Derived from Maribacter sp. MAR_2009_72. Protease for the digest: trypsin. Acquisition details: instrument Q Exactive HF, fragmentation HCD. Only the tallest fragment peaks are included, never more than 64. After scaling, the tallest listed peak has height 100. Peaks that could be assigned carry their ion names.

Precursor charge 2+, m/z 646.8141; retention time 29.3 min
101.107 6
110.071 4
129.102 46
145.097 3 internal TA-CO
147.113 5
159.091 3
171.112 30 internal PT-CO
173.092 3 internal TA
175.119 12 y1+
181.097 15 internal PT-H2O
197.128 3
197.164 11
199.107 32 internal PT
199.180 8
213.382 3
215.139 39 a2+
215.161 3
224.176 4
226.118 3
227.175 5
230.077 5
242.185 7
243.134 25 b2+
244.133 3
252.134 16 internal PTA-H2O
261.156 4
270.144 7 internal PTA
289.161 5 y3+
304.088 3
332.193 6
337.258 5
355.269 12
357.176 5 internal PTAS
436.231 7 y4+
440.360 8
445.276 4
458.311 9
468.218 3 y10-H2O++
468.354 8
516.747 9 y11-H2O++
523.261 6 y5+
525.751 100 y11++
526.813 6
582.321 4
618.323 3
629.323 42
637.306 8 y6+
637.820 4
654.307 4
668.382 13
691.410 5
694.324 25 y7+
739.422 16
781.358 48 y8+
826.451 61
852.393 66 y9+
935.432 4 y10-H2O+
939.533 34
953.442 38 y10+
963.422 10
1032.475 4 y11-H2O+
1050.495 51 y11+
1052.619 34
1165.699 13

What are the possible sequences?
* LEPTASGNSFGGR, 0.99
Probably mixed in: KLLISAGTVHVR (2+), giving b2+ 242.185, b3+ 355.269, b4+ 468.354, y6+ 668.382, y7+ 739.422, y8+ 826.451, y9+ 939.533, y10+ 1052.619, y11+ 1165.699